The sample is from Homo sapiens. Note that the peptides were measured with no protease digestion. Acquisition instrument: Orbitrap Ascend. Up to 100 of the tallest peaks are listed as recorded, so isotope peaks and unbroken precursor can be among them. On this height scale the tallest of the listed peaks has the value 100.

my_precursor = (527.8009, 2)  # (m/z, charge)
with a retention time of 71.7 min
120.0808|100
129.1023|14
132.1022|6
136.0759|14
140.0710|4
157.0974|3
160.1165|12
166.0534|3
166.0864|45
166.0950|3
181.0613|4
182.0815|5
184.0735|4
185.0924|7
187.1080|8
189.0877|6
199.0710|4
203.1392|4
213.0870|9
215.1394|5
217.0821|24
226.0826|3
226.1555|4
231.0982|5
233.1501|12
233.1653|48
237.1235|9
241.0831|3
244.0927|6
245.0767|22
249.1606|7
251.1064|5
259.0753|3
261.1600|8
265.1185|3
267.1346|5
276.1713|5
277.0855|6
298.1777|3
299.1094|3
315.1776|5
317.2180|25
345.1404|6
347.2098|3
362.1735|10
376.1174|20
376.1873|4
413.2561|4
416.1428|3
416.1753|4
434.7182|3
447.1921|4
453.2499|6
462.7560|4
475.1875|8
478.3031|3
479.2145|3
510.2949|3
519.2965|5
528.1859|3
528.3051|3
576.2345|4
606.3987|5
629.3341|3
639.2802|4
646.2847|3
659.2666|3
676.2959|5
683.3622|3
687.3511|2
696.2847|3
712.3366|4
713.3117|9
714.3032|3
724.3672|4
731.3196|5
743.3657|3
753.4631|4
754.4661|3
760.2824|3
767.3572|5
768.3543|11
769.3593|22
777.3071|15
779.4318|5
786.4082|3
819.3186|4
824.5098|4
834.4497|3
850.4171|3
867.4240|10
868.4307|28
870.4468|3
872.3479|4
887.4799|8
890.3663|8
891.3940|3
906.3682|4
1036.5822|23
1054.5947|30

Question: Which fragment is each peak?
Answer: 132.1022 y1+ +L, 203.1392 y2+ +A, 478.3031 y4+ +FK, 606.3987 y5+ +K, 753.4631 y6+ +F, 824.5098 y7+ +A, 231.0982 b2+ +ET, 724.3672 b6+, 213.0870 b2-H2O+, 834.4497 b7-H2O+, 453.2499 b8-H2O++, 1054.5947 p+, 120.0808 F immonium, 754.4661 y6+ isotope

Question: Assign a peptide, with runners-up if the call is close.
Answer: ETAFKFKAL (99%)
Apparently also in the isolation window: DEMVTDQAF [z=2] - 166.0864 y1+, 237.1235 y2+, 245.0767 b2+, 376.1174 b3+, 475.1875 b4+, 576.2345 b5+, 819.3186 b7+